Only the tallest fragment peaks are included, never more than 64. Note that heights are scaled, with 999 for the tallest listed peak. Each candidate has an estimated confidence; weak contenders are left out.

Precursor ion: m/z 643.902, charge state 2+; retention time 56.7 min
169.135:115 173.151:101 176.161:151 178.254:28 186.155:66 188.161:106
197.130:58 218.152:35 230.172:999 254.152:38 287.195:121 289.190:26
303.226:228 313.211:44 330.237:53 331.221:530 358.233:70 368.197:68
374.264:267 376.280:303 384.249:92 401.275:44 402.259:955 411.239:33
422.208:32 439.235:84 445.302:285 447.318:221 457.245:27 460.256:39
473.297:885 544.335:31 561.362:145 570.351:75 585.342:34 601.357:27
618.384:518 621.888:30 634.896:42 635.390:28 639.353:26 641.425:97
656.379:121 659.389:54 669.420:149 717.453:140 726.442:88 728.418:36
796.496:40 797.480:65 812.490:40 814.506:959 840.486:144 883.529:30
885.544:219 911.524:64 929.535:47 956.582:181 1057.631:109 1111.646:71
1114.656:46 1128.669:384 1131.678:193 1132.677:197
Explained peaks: 376.280 y1 +K(tmt), 447.318 y2 +A, 561.362 y3 +N, 618.384 y4 +G, 717.453 y5 +V, 814.506 y6 +P, 885.544 y7 +A, 956.582 y8 +A, 331.221 b1 +(tmt)-T, 402.259 b2 +A, 473.297 b3 +A, 570.351 b4 +P, 669.420 b5 +V, 726.442 b6 +G, 840.486 b7 +N, 911.524 b8 +A, 544.335 y3-NH3, 601.357 y4-NH3, 797.480 y6-NH3, 384.249 b2-H2O, 303.226 a1, 374.264 a2, 445.302 a3, 641.425 a5, 812.490 a7, 883.529 a8, 634.896 precursor-H2O++, 635.390 precursor-NH3++, 169.135 internal-PV-CO, 197.130 internal-PV, 254.152 internal-PVG, 368.197 internal-PVGN, 439.235 internal-PVGNA, 230.172 tag ion
Likeliest peptide: (tmt)-TAAPVGNAK(tmt), almost certain, 99%
Bonds covered: 8 of 8
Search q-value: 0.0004
Organism: Desulfitobacterium hafniense
Order taken from the database: none

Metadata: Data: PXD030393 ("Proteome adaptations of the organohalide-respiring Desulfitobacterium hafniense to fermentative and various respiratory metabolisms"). Sample source (organism): Desulfitobacterium hafniense DCB-2. Recorded for this sample: strain: DCB-2; material: cells; extract: OFF-Gel peptide fraction; fraction: 12. Digestion of the proteins employed trypsin. Recorded with HCD fragmentation (instrument: Orbitrap Fusion Lumos).